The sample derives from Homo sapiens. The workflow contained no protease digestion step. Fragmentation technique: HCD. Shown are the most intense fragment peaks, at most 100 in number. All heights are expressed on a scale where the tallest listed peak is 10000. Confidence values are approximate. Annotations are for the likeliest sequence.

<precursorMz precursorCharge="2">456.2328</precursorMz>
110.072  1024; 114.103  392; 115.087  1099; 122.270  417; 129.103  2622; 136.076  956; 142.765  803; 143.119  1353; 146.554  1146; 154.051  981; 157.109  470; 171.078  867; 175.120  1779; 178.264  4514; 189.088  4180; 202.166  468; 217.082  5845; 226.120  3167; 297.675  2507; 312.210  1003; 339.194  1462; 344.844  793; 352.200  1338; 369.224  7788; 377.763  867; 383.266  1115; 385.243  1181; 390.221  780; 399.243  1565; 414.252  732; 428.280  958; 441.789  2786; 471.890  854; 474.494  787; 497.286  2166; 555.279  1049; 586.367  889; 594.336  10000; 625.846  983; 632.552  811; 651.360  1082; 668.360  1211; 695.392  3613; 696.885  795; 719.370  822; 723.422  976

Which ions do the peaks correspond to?
175.120 (y1), 369.224 (y3), 497.286 (y4), 594.336 (y5), 297.675 (y5^2+), 695.392 (y6), 217.082 (b2), 157.109 (y1-H2O), 352.200 (y3-NH3), 339.194 (y6-H2O^2+), 189.088 (a2), 226.120 (int PQ)

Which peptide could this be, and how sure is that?
1. SETPQPPR (near certain)

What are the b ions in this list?
b2.

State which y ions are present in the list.
y1, y3, y4, y5 and y6.

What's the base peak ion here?
At m/z 594.336: y5, corresponding to the last 5 residues (PQPPR), charge 1+.

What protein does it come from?
Mortality factor 4-like protein 1 (MORF4L1, Q9UBU8), residues 166 to 173.